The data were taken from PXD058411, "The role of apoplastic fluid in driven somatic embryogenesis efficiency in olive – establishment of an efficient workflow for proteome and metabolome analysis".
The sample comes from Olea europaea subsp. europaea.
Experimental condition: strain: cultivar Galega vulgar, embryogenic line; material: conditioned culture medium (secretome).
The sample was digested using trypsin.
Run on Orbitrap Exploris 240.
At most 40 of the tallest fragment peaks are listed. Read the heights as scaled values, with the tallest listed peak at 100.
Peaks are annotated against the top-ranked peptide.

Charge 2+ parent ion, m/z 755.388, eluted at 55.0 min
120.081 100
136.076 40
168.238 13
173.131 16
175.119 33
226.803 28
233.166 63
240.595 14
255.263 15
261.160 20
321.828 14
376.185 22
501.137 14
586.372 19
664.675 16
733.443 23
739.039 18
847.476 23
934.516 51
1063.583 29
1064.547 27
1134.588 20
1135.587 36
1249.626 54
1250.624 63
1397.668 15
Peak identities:
ion	m/z
y1	175.119
y5	586.372
y6	733.443
y7	847.476
y8	934.516
y10	1134.588
y11	1249.626
b2	261.160
b3	376.185
a2	233.166
F immonium	120.081
y11 13C	1250.624
Sequences that fit: {"LFDAESNFLNALR": "99%"}
Chemical formula: C68H104N18O21
Intensity explained: 62%
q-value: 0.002
Protein: glucan endo-1,3-beta-D-glucosidase (OLEA9_A052123, A0A8S0T7F3)
Taxon: Olea europaea
Residues whose order the peaks leave open: L1-F2, A4-E5, L9-L12